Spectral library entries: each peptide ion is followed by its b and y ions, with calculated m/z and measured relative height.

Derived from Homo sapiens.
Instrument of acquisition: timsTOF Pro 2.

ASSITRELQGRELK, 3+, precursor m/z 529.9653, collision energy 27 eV
493.767 60.6% b9 2+
564.828 66.2% y9 2+
602.362 44.0% y5
615.352 38.9% y10 2+
664.849 88.4% b12 2+
671.894 94.9% y11 2+
715.410 100.0% y12 2+
721.392 41.2% b13 2+
730.421 57.4% y6
745.384 43.1% b7
758.926 80.6% y13 2+
972.547 4.2% y8

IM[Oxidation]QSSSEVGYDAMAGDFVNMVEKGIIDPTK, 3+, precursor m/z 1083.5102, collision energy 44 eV
345.213 86.7% y3
389.185 73.3% b3
436.266 8.6% y8 2+
476.217 90.5% b4
779.324 58.1% b7
878.392 51.4% b8
1076.027 91.4% y20 2+
1098.477 60.9% b10
1157.558 77.1% y21 2+
1186.069 63.8% y22 2+
1235.603 100.0% y23 2+
1343.641 77.1% y25 2+
1387.157 79.1% y26 2+
1395.145 90.5% b26 2+

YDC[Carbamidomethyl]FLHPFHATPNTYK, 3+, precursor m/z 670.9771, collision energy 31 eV
279.098 74.3% b2
439.128 81.2% b3
466.235 80.3% y8 2+
467.200 39.9% b7 2+
525.267 17.9% y4
586.197 31.2% b4
588.296 56.9% y10 2+
609.263 56.9% b9 2+
622.320 23.4% y5
656.825 68.8% y11 2+
695.306 48.6% b11 2+
699.281 47.2% b5
713.367 48.6% y12 2+
723.367 39.0% y6
786.902 100.0% y13 2+
794.404 30.3% y7
836.340 30.3% b6
851.378 36.7% b14 2+
866.917 90.8% y14 2+
924.430 41.3% y15 2+
931.463 34.9% y8
1078.532 23.9% y9
1080.461 11.5% b8
1175.584 19.7% y10
1312.643 24.8% y11
1389.604 9.6% b11

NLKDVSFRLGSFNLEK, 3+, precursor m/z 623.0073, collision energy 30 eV
471.256 29.2% b4
570.325 26.0% b5
609.336 60.5% b11 2+
649.349 45.4% y11 2+
682.870 52.4% b12 2+
698.883 64.3% y12 2+
739.891 50.8% b13 2+
756.396 100.0% y13 2+
794.404 27.6% y7
796.433 55.1% b14 2+
804.425 44.3% b7
820.444 80.0% y14 2+
860.954 54.6% b15 2+
876.986 47.0% y15 2+
907.488 31.9% y8
1478.775 14.6% b13

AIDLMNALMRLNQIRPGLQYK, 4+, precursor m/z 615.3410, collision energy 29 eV
300.155 74.8% b3
310.176 78.8% y2
842.444 37.0% b8
861.494 81.9% y7
865.498 84.2% y14 2+
1023.559 55.9% y17 2+
1075.090 100.0% b19 2+
1129.586 7.1% b10